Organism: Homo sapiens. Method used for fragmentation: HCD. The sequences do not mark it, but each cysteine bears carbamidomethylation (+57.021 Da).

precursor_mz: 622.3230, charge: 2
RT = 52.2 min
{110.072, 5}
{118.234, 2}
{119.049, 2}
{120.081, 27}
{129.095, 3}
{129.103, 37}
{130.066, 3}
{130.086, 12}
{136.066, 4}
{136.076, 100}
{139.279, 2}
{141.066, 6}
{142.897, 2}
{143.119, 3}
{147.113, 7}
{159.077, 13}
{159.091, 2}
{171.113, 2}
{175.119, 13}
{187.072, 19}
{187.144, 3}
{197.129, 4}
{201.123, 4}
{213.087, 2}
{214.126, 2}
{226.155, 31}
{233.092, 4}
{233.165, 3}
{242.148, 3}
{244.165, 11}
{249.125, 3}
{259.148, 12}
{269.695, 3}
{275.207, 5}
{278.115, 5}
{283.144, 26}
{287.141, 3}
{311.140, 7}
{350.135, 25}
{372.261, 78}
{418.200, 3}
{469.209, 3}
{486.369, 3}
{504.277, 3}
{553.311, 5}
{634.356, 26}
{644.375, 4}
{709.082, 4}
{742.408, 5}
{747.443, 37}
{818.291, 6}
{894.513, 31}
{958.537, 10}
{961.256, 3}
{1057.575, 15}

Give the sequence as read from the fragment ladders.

Charge 2+ and m/z 622.3230 put the neutral mass of the precursor at 1242.631 Da.

Reading from the C-terminal end, the y series starts at water plus a proton (19.018):
y1 147.113: +128.095 = K
y2 275.207: +128.094 = K
y3 372.261: +97.054 = P
y5 634.356: +262.095 = a gap, perhaps D + F, or M + M
y6 747.443: +113.087 = L/I
y7 894.513: +147.070 = F
y8 1057.575: +163.062 = Y
Subtracting the last y ion from MH+: 186.06 = a gap, perhaps W, or A + D, or E + G

b-ion series, N-terminus onward, starting at 1.007 (a proton):
b(n) 187.072: +186.065 = a gap, perhaps W, or A + D, or E + G
b(n) 350.135: +163.063 = Y

Combined: [gap 186.065]YFL[gap 262.095]PKK. These steps give only the mass of each gap. L stands for leucine or isoleucine, which have the same mass.

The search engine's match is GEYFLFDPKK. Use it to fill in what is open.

GE weighs 186.064, for the gap of 186.065.
FD weighs 262.095, for the gap of 262.095.
The peptide's calculated mass is 1242.628 Da.

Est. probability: 99%
Peak assignments: 136.076: Y immonium, 372.261: y3, 747.443: y6, 129.103: y1-18, 226.155: PK internal, 894.513: y7, 120.081: F immonium, 634.356: y5, 283.144: YF-28 internal, 350.135: b3, 187.072: b2, 1057.575: y8, 159.077: a2, 130.086: y1-17, 311.140: YF internal, 147.113: y1, 275.207: y2, 213.087: DP internal